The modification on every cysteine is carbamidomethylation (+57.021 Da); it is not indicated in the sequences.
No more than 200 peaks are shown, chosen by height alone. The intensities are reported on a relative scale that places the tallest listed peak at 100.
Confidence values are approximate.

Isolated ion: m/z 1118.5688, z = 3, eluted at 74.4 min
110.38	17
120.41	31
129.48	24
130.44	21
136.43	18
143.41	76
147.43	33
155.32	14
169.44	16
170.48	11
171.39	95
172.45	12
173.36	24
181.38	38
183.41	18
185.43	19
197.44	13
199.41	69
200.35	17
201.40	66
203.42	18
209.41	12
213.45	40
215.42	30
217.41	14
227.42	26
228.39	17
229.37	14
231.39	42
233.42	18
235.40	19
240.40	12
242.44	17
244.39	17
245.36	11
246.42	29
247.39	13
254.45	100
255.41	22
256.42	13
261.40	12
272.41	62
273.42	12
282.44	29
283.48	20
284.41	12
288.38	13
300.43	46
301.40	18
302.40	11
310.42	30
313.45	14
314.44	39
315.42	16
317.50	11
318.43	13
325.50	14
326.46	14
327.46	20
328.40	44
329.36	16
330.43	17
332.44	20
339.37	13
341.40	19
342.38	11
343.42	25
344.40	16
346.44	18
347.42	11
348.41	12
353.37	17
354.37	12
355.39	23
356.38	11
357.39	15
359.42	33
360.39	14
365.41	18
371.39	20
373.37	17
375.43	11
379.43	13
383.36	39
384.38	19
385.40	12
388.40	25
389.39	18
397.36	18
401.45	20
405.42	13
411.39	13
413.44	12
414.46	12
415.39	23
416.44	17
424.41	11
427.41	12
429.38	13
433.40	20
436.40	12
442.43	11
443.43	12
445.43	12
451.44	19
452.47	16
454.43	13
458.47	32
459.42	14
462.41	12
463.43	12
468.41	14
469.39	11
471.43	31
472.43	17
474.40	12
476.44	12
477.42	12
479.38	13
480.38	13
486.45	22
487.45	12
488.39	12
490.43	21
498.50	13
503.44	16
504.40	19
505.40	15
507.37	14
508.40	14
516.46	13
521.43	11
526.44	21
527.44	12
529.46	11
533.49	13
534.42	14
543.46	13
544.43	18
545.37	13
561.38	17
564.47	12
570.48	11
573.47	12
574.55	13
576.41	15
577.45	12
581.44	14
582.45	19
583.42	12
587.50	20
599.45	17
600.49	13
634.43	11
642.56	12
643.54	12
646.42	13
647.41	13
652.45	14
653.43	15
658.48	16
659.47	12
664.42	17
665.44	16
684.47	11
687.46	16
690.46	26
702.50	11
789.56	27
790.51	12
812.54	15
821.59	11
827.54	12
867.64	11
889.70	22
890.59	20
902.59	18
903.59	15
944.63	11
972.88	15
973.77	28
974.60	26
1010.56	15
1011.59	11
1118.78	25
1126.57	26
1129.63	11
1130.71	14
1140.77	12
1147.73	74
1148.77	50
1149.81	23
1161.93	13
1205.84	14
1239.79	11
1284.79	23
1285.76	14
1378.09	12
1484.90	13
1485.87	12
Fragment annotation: 147.43 (y1), 246.42 (y2), 359.42 (y3), 458.47 (y4), 587.50 (y5), 658.48 (y6), 821.59 (y7), 1147.73 (y10), 1284.79 (y11), 1484.90 (y13), 972.88 (y18²⁺), 1126.57 (y20²⁺), 1161.93 (y21²⁺), 1378.09 (y25²⁺), 171.39 (b2), 272.41 (b3), 401.45 (b4), 498.50 (b5), 599.45 (b6), 254.45 (b3-H2O), 383.36 (b4-H2O), 143.41 (a2), 244.39 (a3), 110.38 (imm(H)), 120.41 (imm(F)), 136.43 (imm(Y)), 1148.77 (y10 M+1), 1285.76 (y11 M+1), 1485.87 (y13 M+1)
Ranked matches: {"GITEPTPTFSACFGAAFLSLHPTQYAEVLVK with an M+1 precursor": 0.85}
Elemental formula: C155H234N36O45S | Theoretical neutral mass: 3351.6850 Da | Protein match: Phosphoenolpyruvate carboxykinase (ATP) (pckA, Q8X733) | Location: 397-427 | Protein's organism: Escherichia coli

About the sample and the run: The sample analysed here came from Escherichia coli. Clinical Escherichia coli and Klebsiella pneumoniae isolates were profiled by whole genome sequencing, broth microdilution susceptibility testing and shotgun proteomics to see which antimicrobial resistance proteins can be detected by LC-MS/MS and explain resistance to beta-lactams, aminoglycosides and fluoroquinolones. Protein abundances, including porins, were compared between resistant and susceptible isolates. The protease used was trypsin. The instrument was Orbitrap Fusion Lumos, and the fragmentation method was HCD. Fragments were measured at unit resolution, so match them within 0.5 m/z.